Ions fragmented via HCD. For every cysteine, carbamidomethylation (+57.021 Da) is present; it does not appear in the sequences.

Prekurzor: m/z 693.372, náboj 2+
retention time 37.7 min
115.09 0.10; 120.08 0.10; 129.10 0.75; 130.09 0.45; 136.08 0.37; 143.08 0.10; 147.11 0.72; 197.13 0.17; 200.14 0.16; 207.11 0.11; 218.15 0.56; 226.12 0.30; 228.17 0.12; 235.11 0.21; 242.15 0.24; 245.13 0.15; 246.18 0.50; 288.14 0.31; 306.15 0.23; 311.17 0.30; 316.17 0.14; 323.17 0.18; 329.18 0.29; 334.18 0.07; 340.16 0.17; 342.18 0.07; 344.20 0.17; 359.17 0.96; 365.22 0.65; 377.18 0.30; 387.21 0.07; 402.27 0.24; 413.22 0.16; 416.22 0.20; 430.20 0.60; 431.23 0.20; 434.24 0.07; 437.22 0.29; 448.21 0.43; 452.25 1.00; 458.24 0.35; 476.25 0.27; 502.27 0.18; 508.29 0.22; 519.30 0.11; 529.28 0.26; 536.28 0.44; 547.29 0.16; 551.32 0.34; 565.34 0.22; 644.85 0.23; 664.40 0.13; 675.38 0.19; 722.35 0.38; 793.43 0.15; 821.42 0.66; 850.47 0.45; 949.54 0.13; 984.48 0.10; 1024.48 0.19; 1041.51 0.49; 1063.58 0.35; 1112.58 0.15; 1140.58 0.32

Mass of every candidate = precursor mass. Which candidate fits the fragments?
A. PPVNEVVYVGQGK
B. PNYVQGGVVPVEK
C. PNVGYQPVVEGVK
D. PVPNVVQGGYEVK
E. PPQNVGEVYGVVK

E
Count the b and y ions that match: 2 for A, 2 for B, 5 for C, 5 for D and 17 for E.

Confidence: highly likely, 90%
Annotated peaks: y1-H2O = 129.10, y1-NH3 = 130.09, imm. Y = 136.08, y1 = 147.11, y2-H2O = 228.17, y2 = 246.18, b3-NH3 = 306.15, b3 = 323.17, int. PQN = 340.16, int. QNV = 342.18, y4 = 402.27, b4 = 437.22, a5 = 508.29, b5 = 536.28, y5 = 565.34, y12++ = 644.85, y6 = 664.40, b7 = 722.35, b8 = 821.42, y8 = 850.47, y9 = 949.54, b9 = 984.48, b10-NH3 = 1024.48, b10 = 1041.51, y10 = 1063.58, a11 = 1112.58, b11 = 1140.58